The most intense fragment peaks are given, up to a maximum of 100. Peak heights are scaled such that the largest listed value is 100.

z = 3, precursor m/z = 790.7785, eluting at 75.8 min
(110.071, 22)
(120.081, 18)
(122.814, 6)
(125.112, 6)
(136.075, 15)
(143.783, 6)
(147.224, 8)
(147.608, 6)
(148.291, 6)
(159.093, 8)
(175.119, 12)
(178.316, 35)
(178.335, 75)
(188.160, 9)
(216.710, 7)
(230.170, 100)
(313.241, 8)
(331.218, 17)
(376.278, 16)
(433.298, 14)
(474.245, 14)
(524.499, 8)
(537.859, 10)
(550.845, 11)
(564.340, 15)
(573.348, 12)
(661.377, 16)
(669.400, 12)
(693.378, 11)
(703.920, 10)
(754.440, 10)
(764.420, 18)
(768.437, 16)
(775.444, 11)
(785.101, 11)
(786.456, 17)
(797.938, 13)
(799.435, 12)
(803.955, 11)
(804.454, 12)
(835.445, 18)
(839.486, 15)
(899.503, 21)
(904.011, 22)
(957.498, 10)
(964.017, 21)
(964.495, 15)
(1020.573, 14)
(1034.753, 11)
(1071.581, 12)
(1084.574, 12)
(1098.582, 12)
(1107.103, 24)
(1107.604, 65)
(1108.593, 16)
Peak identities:
y1: 376.278
y2: 433.298
y3: 564.340
y4: 693.378
y5: 764.420
y6: 835.445
y7: 964.495
y8^2+: 661.377
y10^2+: 799.435
y11^2+: 899.503
y12^2+: 964.017
y13^2+: 1020.573
b1: 331.218
b3: 573.348
b7^2+: 703.920
b8^2+: 768.437
b9^2+: 803.955
b10^2+: 839.486
b11^2+: 904.011
y7-NH3^2+: 474.245
precursor-NH3^3+: 785.101
imm F: 120.081
whole tag: 230.170
b9^2+ isotope: 804.454
Top hit: [TMT6plex]-TIEK[Lactyl]FEK[TMT6plex]EAAEMGK[TMT6plex]
Estimated confidence: 0.75
Alternatives: none
Observed mass: 2369.314 Da

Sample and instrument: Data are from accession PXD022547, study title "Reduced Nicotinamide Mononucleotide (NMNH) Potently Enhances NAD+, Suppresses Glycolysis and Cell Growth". Organism of origin: Homo sapiens. The study tests whether reduced nicotinamide mononucleotide (NMNH) raises NAD+ and NADH more strongly than NMN and how it affects glycolysis, the TCA cycle and cell growth. Proteomics of human cultured cells treated with NMNH or control used TMT sixplex labelling, so each run holds a mix of conditions, apparently split into HPLC fractions. Recorded for this sample: material: cultured cells. The digestion used trypsin. Instrument = Orbitrap Fusion Lumos; fragmentation = HCD.